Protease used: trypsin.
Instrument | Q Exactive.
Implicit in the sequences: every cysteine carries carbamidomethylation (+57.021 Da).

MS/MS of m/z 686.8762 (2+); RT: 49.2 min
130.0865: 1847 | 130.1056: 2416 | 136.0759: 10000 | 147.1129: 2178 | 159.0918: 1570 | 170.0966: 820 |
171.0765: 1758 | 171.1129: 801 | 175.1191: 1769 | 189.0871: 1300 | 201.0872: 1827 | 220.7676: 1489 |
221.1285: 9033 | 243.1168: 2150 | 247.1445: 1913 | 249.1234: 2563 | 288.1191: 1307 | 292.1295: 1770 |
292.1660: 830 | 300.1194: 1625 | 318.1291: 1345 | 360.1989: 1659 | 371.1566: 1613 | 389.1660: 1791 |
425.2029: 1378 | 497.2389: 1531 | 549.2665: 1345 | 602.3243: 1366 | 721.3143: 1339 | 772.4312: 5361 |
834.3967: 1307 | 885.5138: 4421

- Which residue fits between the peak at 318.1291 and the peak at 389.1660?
  It works out to 71.0369, which fits alanine (A) (residue mass 71.0371).

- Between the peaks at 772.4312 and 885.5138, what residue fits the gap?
  A residue mass of 113.0841, that of leucine or isoleucine (L/I), matches the observed gap of 113.0826.

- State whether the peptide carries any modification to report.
  Nope.

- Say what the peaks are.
  y1 +R at 175.12, y3 +QG at 360.20, y5 +LE at 602.32, y7 +GL at 772.43, y8 +L at 885.51, b2 +TS at 189.09, b3 +E at 318.13, b4 +A at 389.17, b2-H2O at 171.08, b3-H2O at 300.12, b4-H2O at 371.16, SEA internal at 288.12

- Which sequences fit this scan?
  TSEAVLGLLEQGR (very strong)

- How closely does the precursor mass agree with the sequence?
  Referenced to the computed m/z of 686.8752, the error is +1.5 ppm.

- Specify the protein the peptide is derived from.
  Fatty acid synthase (FASN, F7DDN1), residues 508 to 520.